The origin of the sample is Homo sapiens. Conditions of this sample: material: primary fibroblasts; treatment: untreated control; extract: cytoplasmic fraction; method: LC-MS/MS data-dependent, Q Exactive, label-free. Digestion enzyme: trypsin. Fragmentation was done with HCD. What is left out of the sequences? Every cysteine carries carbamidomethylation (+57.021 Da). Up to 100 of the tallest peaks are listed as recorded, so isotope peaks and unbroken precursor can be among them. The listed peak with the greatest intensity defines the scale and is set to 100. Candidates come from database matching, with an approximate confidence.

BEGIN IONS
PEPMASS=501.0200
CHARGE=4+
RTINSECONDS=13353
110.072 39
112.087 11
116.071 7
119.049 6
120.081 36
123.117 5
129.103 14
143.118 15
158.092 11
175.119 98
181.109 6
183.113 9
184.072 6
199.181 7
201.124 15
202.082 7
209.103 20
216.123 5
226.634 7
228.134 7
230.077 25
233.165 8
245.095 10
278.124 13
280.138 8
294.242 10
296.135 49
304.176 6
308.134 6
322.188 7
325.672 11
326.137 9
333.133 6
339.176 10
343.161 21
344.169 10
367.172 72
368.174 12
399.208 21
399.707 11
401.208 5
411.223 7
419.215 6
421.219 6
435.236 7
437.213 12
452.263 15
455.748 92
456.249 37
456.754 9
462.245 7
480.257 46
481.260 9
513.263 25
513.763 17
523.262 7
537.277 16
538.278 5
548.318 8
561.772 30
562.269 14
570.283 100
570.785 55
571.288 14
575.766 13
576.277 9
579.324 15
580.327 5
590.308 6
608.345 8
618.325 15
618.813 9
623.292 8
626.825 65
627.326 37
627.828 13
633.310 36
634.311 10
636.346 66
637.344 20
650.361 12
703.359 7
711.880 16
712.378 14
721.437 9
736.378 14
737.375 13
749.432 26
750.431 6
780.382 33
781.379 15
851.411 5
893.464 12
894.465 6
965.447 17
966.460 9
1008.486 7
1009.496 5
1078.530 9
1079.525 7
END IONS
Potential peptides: {"SAHALVGLLNDLFGRFDR": "secure, 99%"}
Modifications: none | Theoretical neutral mass: 2000.0592 Da | Precursor mass error: -4.1 ppm | Share of listed intensity explained: 78% | Bond coverage: 13 of 17 | Observed mass: 2000.051 Da | Residues the ladder does not order: S1-H3, G14-R15, F16-D17
Fragment assignments:
175.119 y1
437.213 y3
325.672 y5++
399.208 y6++
455.748 y7++
513.263 y8++
570.283 y9++
626.825 y10++
711.880 y12++
296.135 b3
367.172 b4
480.257 b5
579.324 b6
636.346 b7
749.432 b8
158.092 y1-NH3
633.310 y5-NH3
780.382 y6-NH3
893.464 y7-NH3
1008.486 y8-NH3
561.772 y9-NH3++
703.359 y12-NH3++
278.124 b3-H2O
462.245 b5-H2O
339.176 a4
452.263 a5
721.437 a8
181.109 internal AH-CO
202.082 internal ND-CO
209.103 internal AH
228.134 internal LN
230.077 internal ND
280.138 internal AHA
304.176 internal RF
322.188 internal HAL
343.161 internal LND
456.249 internal LLND
110.072 H immonium
112.087 R-NH3 immonium
120.081 F immonium
368.174 b4 M+1
399.707 y6++ M+1
481.260 b5 M+1
513.763 y8++ M+1
562.269 y9-NH3++ M+1
570.785 y9++ M+1
571.288 y9++ M+2
580.327 b6 M+1
627.326 y10++ M+1
627.828 y10++ M+2
634.311 y5-NH3 M+1
637.344 b7 M+1
712.378 y12++ M+1
750.431 b8 M+1
781.379 y6-NH3 M+1
894.465 y7-NH3 M+1
1009.496 y8-NH3 M+1